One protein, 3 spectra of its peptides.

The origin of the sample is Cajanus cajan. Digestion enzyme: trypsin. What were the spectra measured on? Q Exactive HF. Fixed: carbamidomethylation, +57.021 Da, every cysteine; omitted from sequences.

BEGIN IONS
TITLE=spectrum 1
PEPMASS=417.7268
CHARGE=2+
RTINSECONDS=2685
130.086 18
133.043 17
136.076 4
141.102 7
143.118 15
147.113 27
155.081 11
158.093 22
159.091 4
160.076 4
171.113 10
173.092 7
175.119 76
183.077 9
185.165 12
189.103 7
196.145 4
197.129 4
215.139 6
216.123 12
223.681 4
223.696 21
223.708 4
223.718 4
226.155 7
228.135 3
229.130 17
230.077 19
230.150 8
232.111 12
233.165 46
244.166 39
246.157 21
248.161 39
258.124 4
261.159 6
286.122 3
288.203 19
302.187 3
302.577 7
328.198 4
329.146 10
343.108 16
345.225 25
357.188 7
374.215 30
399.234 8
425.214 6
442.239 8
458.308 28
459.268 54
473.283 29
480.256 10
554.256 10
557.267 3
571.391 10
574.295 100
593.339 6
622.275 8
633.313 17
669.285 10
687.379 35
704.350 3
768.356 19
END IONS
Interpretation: FLDNVAR
Conf.: secure, 99%
Peak annotations:
175.119,y1
246.157,y2
345.225,y3
459.268,y4
574.295,y5
687.379,y6
261.159,b2
158.093,y1-NH3
229.130,y2-NH3
328.198,y3-NH3
442.239,y4-NH3
557.267,y5-NH3
233.165,a2
143.118,internal VA-CO
171.113,internal VA
230.077,internal DN
329.146,internal DNV

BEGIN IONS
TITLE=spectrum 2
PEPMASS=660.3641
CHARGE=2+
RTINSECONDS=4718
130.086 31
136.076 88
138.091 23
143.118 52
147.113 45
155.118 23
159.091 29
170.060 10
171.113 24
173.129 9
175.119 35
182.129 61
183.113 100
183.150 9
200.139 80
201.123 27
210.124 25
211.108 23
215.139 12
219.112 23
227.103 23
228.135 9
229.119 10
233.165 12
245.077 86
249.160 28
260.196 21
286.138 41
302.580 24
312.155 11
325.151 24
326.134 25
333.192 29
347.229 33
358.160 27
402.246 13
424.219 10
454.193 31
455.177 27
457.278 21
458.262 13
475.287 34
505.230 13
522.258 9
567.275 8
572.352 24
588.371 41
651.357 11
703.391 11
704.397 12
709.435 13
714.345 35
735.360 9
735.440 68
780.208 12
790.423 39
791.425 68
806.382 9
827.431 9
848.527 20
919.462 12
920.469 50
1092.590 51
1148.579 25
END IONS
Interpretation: QVDEIFIQSIK
Conf.: secure, 99%
Peak annotations:
147.113,y1
260.196,y2
347.229,y3
475.287,y4
588.371,y5
735.440,y6
848.527,y7
1092.590,y9
228.135,b2
130.086,y1-NH3
457.278,y4-H2O
458.262,y4-NH3
210.124,b2-H2O
211.108,b2-NH3
325.151,b3-H2O
326.134,b3-NH3
454.193,b4-H2O
455.177,b4-NH3
567.275,b5-H2O
714.345,b6-H2O
827.431,b7-H2O
200.139,a2
651.357,precursor-H2O^2
358.160,internal DEI
505.230,internal DEIF

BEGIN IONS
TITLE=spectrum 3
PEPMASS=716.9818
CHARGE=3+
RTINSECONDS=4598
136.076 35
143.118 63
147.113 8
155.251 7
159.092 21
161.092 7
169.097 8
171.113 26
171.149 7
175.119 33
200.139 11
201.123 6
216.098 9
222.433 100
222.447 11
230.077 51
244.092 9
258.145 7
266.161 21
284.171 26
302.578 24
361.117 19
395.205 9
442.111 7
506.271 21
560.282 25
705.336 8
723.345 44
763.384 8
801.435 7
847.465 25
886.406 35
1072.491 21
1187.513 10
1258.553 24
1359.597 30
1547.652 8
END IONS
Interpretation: AVTSQDGMTADWYYFEHK
Conf.: secure, 99%
Peak annotations:
147.113,y1
284.171,y2
560.282,y4
723.345,y5
886.406,y6
1072.491,y7
1187.513,y8
1258.553,y9
1359.597,y10
1547.652,y12
171.113,b2
266.161,y2-H2O
395.205,y3-H2O
705.336,y5-H2O
143.118,a2
201.123,internal VT
216.098,internal SQ
244.092,internal QD
136.076,Y immonium
159.092,W immonium

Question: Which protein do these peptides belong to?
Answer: GMP synthase [glutamine-hydrolyzing] (KK1_011888, A0A151TF62).

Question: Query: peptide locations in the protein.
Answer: QVDEIFIQSIK (431-441), AVTSQDGMTADWYYFEHK (479-496), FLDNVAR (497-503).

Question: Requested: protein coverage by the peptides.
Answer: That is 36 of 530 residues, so 7%.